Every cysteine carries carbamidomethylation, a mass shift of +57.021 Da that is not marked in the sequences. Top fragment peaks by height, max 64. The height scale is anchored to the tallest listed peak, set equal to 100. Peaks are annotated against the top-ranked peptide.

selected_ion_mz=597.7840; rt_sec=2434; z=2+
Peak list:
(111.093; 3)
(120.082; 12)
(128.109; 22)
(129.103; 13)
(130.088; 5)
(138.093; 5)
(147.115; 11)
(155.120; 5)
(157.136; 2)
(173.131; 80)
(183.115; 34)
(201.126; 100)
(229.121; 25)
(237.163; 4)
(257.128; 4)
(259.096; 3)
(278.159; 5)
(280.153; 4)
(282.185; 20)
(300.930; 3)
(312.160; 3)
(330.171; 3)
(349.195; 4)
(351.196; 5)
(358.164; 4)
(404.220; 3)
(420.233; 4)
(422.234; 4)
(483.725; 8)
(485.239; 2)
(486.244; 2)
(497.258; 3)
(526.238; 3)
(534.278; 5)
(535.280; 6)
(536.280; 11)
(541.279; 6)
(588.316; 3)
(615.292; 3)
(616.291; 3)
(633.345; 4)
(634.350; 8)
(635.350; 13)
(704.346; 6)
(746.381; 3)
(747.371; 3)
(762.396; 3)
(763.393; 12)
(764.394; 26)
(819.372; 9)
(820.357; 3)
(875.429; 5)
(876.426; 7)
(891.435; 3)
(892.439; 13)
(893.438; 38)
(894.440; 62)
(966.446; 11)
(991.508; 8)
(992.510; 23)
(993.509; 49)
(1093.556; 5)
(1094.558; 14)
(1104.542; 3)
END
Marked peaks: 120.082 = imm. F, 129.103 = y1-H2O, 130.088 = y1-NH3, 147.115 = y1, 201.126 = a2, 229.121 = b2, 404.220 = y3, 483.725 = y7++, 541.279 = y4, 704.346 = y5, 819.372 = y6, 966.446 = y7
ID: DLFDYHQEK
Estimated confidence: very high
Mods: none | Molecular formula: C54H75N13O18 | Share of listed intensity explained: 27% | Bonds covered: 6 of 8 | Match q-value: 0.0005 | Residues whose order the peaks leave open: D1-L2, Q7-E8

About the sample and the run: Enzyme used for proteolysis: trypsin. The mass spectrometer used was Q Exactive HF-X, with HCD as the fragmentation method.